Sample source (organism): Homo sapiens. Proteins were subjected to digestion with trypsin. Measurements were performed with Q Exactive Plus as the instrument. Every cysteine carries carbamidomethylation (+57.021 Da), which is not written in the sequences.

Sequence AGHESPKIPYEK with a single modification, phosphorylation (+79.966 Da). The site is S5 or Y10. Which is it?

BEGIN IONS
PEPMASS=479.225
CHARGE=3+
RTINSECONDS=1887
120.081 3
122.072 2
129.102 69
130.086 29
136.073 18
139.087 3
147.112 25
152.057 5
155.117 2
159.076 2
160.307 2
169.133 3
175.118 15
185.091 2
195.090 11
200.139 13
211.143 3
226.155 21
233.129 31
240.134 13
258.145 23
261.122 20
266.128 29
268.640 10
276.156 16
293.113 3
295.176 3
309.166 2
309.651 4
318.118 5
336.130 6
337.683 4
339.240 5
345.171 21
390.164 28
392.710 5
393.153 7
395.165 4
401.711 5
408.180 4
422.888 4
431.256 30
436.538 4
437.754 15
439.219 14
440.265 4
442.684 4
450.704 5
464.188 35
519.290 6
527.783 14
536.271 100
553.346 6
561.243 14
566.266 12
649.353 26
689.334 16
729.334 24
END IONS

Fits S5, not Y10: y7++ at 437.754, y4 at 536.271 and y5 at 649.353. The peptide is AGHES[Phospho]PKIPYEK; the site is S5.

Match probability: 0.99
Peak identities:
| m/z | ion |
|---|---|
| 129.102 | y1-H2O |
| 130.086 | y1-NH3 |
| 136.073 | imm Y |
| 147.112 | y1 |
| 211.143 | int IP |
| 226.155 | int PK |
| 233.129 | int PY-CO |
| 258.145 | y2-H2O |
| 261.122 | int PY |
| 266.128 | b3 |
| 268.640 | y4++ |
| 276.156 | y2 |
| 293.113 | int YE |
| 339.240 | int PKI |
| 345.171 | b7-H3PO4++ |
| 390.164 | int PYE |
| 393.153 | int S[Phospho]PK |
| 395.165 | b4 |
| 401.711 | b8-H3PO4++ |
| 436.538 | y10+++ |
| 437.754 | y7++ |
| 439.219 | y3 |
| 450.704 | b8++ |
| 464.188 | b5-H3PO4 |
| 536.271 | y4 |
| 561.243 | b6-H3PO4 |
| 649.353 | y5 |
| 689.334 | b7-H3PO4 |